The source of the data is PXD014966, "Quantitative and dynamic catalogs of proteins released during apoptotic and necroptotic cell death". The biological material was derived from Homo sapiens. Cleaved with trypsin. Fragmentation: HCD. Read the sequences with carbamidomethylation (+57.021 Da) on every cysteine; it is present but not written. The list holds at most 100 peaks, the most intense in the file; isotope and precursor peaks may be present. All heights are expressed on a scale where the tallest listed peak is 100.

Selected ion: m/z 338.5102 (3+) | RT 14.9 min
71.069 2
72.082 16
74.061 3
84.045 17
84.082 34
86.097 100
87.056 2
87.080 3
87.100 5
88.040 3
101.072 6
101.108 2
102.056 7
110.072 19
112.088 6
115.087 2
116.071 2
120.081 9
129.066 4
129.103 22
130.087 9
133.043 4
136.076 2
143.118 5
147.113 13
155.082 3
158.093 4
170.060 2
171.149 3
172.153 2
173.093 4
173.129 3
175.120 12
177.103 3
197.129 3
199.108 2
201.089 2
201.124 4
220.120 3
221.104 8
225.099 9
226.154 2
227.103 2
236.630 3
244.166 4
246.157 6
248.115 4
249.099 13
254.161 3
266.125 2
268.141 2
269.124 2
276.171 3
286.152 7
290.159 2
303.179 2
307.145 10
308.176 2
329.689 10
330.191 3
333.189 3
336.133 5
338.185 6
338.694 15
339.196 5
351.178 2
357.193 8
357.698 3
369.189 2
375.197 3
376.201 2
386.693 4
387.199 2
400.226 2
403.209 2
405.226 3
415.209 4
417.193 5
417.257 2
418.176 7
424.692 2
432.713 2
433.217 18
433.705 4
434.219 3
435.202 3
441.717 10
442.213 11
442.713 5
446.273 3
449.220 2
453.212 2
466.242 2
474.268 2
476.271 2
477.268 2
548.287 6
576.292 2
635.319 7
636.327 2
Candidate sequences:
#1 LQHSLQCK [confident]
Modified residues: only the fixed ones; Chemical formula: C42H72N14O13S; Calculated monoisotopic mass: 1012.5124 Da; Explained intensity: 51%; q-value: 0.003; Precursor neutral mass: 1012.509 Da; Residues whose order the peaks leave open: L1-Q2
Annotation: 147.113: y1; 74.061: y1²⁺; 307.145: y2; 435.202: y3; 548.287: y4; 635.319: y5; 386.693: y6²⁺; 466.242: b4; 129.103: y1-H2O; 130.087: y1-NH3; 417.193: y3-H2O; 418.176: y3-NH3; 441.717: y7-H2O²⁺; 442.213: y7-NH3²⁺; 449.220: b4-NH3; 338.185: int HSL; 84.045: imm Q-NH3; 84.082: imm K-NH3; 86.097: imm L/I; 101.072: imm Q; 101.108: imm K; 110.072: imm H; 133.043: imm C(cam); 87.100: imm L/I+i; 387.199: y6²⁺+i; 442.713: y7-NH3²⁺+i; 636.327: y5+i